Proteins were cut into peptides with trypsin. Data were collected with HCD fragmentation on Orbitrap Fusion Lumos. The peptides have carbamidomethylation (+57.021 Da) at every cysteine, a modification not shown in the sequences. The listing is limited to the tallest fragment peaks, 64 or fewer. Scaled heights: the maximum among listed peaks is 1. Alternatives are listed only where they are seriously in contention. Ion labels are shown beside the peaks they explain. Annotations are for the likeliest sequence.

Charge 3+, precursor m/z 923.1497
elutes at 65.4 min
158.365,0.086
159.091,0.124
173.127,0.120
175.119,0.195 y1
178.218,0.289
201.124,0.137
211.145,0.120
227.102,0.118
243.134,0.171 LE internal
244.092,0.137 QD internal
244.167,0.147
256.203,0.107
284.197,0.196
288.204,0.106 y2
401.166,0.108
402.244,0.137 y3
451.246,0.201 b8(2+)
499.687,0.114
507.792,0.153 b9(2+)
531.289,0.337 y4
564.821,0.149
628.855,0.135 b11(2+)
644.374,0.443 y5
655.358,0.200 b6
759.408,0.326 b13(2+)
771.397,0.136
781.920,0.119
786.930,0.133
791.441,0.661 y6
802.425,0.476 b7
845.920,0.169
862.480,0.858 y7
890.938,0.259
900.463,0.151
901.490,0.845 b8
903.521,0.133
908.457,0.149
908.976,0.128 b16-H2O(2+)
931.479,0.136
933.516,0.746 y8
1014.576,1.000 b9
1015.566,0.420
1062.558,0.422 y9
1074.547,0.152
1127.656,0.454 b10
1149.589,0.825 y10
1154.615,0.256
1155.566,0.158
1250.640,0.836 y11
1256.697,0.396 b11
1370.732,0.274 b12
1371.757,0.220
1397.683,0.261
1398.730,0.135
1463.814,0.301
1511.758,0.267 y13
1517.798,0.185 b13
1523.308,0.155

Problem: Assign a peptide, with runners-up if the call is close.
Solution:
* RVGVQDFVLLENFTSEAAFIENLR	almost certain

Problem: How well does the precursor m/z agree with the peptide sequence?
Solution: The calculated m/z is 923.1520, so the error is -2.5 ppm.

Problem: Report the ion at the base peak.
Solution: m/z 1014.576 corresponds to b9, i.e. the first 9 residues (RVGVQDFVL), charge 1+.